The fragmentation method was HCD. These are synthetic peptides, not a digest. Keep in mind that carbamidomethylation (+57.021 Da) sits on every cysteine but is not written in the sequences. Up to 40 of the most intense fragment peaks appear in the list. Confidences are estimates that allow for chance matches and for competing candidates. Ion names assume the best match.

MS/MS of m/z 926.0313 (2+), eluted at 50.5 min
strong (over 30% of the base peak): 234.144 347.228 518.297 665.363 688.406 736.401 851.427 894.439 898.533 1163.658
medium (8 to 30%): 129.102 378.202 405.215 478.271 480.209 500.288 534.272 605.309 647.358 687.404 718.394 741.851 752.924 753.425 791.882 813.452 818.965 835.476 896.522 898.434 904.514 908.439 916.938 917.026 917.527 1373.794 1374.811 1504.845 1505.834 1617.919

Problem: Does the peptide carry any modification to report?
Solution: Modifications to report: none.

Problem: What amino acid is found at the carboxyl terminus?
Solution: K (lysine).

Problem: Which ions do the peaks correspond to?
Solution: 1163.658 [b(9)]; 688.406 [y(6)]; 234.144 [y(2)]; 518.297 [internal LYLQ]; 347.228 [y(3)]; 1617.919 [b(13)]; 753.425 [b(12)++ iso1]; 687.404 [b(11)++]; 818.965 [y(13)++]; 378.202 [b(3)]; 835.476 [y(7)]; 917.527 [precursor-NH3++]; 752.924 [b(12)++]; 1504.845 [b(12)]; 500.288 [b(8)-NH3++]; 1373.794 [b(11)]; 917.026 [precursor-H2O++]; 405.215 [internal YLQ]; 129.102 [y(1)-H2O]; 478.271 [y(4)]

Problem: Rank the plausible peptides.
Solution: TLYLQQRIFPLMLSK [near certain, 99%]

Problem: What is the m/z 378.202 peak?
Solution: m/z 378.202 is labelled b(3), which refers to the first 3 residues (TLY), charge 1+.

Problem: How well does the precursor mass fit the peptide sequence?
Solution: The calculated value is m/z 926.0317, and the resulting error is -0.4 ppm.

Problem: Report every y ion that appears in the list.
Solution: y2, y3, y4, y6, y7 and y13.

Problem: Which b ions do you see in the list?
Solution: b3, b9, b11, b12 and b13.